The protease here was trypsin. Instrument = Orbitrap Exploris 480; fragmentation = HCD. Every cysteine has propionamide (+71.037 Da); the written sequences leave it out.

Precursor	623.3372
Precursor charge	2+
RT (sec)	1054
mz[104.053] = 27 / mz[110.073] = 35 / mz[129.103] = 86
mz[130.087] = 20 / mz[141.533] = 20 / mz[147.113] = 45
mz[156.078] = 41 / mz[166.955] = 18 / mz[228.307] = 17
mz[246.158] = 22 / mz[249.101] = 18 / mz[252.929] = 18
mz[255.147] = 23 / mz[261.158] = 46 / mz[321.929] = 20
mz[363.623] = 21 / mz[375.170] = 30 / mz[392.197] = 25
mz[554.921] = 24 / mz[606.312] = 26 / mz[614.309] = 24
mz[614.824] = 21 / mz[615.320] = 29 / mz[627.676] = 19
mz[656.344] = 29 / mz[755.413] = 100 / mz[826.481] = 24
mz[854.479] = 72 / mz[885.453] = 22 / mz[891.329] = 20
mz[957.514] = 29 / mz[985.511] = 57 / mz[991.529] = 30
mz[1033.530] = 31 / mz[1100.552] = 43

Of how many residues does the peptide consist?
The peptide has 11 residues.

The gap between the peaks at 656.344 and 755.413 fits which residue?
That is a gap of 99.069, so it matches valine (V) (residue mass 99.068).

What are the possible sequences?
GDRVEVVVMNK, 99%

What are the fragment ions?
mz,ion
104.053,immonium M
129.103,y1-H2O+
130.087,y1-NH3+
147.113,y1+
261.158,y2+
375.170,y3-NH3+
392.197,y3+
614.824,parent-NH3++
615.320,parent-NH3++ 13C
656.344,b6+
755.413,b7+
826.481,a8+
854.479,b8+
985.511,b9+